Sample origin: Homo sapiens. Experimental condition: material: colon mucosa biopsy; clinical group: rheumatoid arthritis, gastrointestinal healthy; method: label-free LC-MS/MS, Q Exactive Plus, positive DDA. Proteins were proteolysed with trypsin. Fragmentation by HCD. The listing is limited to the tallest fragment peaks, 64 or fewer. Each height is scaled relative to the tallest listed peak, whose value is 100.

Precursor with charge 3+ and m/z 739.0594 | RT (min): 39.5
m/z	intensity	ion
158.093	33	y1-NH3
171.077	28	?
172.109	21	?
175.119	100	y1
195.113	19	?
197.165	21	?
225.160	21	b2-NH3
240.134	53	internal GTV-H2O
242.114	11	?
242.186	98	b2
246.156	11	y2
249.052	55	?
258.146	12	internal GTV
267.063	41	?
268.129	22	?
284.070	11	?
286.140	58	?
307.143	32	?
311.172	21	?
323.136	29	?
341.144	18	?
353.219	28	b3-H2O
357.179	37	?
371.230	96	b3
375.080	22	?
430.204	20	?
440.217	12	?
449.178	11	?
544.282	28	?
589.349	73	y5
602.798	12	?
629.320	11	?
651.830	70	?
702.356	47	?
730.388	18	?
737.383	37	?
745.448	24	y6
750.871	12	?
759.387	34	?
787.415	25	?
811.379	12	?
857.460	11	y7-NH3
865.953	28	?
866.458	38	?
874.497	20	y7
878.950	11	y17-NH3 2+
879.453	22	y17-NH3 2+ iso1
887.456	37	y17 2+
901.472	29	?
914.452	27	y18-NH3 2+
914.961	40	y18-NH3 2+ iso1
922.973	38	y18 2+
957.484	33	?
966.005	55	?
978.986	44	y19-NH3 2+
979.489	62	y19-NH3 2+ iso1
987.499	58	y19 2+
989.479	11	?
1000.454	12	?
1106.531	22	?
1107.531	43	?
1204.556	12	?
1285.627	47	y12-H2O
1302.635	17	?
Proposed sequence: LKEAGTVGRGGGQ(deam)EERPFVAR - 85%
Modified residues: deamidation on Q13 | Intensity explained: 47% | Precursor neutral mass: 2214.156 Da